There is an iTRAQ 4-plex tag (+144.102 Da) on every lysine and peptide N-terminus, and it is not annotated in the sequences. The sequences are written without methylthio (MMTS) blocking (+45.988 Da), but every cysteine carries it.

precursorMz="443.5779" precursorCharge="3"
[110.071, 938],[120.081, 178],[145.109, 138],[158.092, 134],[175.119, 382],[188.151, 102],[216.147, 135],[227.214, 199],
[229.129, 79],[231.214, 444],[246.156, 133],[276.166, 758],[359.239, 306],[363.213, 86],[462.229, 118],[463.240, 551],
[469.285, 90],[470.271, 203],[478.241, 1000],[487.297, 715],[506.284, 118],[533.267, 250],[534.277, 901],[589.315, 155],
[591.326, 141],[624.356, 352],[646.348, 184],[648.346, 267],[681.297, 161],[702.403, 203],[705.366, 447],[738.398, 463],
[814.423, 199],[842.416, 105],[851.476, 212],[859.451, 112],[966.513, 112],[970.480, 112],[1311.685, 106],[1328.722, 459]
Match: AFDLGGHQIAR
Reliability: 99%
Elemental formula: C56[13C]3H93N18[15N]O16
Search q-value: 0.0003
Precursor neutral mass: 1327.712 Da
Order taken from the database: none
Ions assigned: {"478.241": "b3+", "110.071": "immonium H", "487.297": "y4+", "738.398": "y7+", "1328.722": "parent+", "705.366": "b6+", "175.119": "y1+", "624.356": "y5+", "359.239": "y3+", "648.346": "b5+", "851.476": "y8+", "470.271": "y4-NH3+", "120.081": "immonium F", "591.326": "b4+", "145.109": "whole tag", "216.147": "b1+", "158.092": "y1-NH3+", "246.156": "y2+", "970.480": "b8+", "966.513": "y9+", "842.416": "b7+", "188.151": "a1+", "469.285": "y4-H2O+", "363.213": "b2+", "229.129": "y2-NH3+"}
Probably mixed in: GFNAM(ox)IAADTR (3+), giving y2+ 276.166, y4+ 462.229, b3+ 463.240, y5+ 533.267, b4+ 534.277, y6+ 646.348

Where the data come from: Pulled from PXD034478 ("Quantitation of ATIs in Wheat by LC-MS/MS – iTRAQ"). Species in the dataset: Triticum aestivum and Triticum turgidum subsp. durum. Amylase/trypsin inhibitors (ATIs) were silenced in common wheat (Bobwhite, by RNAi) and durum wheat (Svevo, by CRISPR-Cas9 editing), and controls and silenced lines were compared by several LC-MS/MS quantitation approaches. In this iTRAQ dataset each durum or common wheat repetition combined the control cultivar (two channels) and one silenced line (two channels) in a 4-plex, fractionated into 12 high-pH fractions. The sample: material: wholemeal flour (grain); extract: total extractable protein (50% 1-propanol, Tris-HCl, DTT), tryptic peptides; itraq mix: control cultivar (114, 116) and ATI-silenced line (115, 117). Digestion was done with trypsin. Spectrometer: Q Exactive HF.